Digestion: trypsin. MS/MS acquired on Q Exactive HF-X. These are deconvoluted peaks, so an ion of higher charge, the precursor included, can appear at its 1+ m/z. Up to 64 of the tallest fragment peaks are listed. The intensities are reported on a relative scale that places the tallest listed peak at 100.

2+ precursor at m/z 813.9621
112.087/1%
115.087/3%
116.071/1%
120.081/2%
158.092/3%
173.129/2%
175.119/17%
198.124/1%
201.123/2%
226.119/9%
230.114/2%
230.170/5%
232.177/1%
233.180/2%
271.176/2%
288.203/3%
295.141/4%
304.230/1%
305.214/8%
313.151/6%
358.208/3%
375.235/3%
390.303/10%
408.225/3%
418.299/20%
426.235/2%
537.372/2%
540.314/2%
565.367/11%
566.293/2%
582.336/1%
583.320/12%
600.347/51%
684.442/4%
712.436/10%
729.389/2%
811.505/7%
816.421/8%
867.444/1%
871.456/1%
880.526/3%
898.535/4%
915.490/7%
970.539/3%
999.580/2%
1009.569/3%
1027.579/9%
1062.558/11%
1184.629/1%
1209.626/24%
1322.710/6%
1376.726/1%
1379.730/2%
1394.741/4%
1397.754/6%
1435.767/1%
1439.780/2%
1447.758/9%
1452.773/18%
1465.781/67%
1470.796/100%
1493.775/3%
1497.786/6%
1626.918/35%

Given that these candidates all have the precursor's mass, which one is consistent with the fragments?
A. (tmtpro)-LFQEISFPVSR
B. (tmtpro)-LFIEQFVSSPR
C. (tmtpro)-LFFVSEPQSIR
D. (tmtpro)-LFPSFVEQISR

Choose C, (tmtpro)-LFFVSEPQSIR. Matched b and y ions per candidate: 5 for A, 5 for B, 15 for C and 6 for D.

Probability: 99%
Interpreted peaks: 112.087 immonium R-NH3, 120.081 immonium F, 158.092 y1-NH3, 173.129 int(SI-CO), 175.119 y1, 198.124 int(PQ-CO), 201.123 int(SI), 226.119 int(PQ), 271.176 y2-NH3, 288.203 y2, 295.141 int(PQS-H2O), 305.214 cleaved tag, 313.151 int(PQS), 358.208 y3-NH3, 375.235 y3, 390.303 a1, 418.299 b1, 426.235 int(PQSI), 537.372 a2, 565.367 b2, 582.336 y5-H2O, 583.320 y5-NH3, 600.347 y5, 684.442 a3, 712.436 b3, 729.389 y6, 811.505 b4, 816.421 y7, 880.526 b5-H2O, 898.535 b5, 915.490 y8, 999.580 a6, 1009.569 b6-H2O, 1027.579 b6, 1062.558 y9, 1209.626 y10, 1435.767 b10-NH3, 1626.918 prec